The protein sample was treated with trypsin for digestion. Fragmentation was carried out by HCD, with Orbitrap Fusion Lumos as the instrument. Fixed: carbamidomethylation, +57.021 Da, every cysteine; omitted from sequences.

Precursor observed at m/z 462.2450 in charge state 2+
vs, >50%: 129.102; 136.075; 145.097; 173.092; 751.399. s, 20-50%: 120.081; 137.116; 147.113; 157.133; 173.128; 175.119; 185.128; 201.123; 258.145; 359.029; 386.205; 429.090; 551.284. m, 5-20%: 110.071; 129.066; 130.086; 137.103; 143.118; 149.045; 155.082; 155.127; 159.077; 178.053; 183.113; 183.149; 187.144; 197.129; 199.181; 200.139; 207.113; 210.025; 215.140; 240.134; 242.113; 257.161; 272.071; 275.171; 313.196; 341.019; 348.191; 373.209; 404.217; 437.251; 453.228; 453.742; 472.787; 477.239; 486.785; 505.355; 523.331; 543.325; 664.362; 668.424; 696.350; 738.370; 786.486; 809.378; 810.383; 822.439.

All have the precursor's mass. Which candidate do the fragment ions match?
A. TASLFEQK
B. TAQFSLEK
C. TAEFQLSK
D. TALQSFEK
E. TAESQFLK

Candidate A. Matching b and y ions: 9 for A, 4 for B, 4 for C, 4 for D and 4 for E.

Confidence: 99%
Matched peaks: 145.097 = a2; 751.399 = y6; 173.092 = b2; 129.102 = y1-H2O; 551.284 = y4; 120.081 = Imm-F; 147.113 = y1; 386.205 = y3-H2O; 258.145 = y2-NH3; 822.439 = y7; 275.171 = y2; 257.161 = y2-H2O; 130.086 = y1-NH3; 664.362 = y5; 404.217 = y3; 242.113 = b3-H2O; 155.082 = b2-H2O; 348.191 = int SLF; 373.209 = b4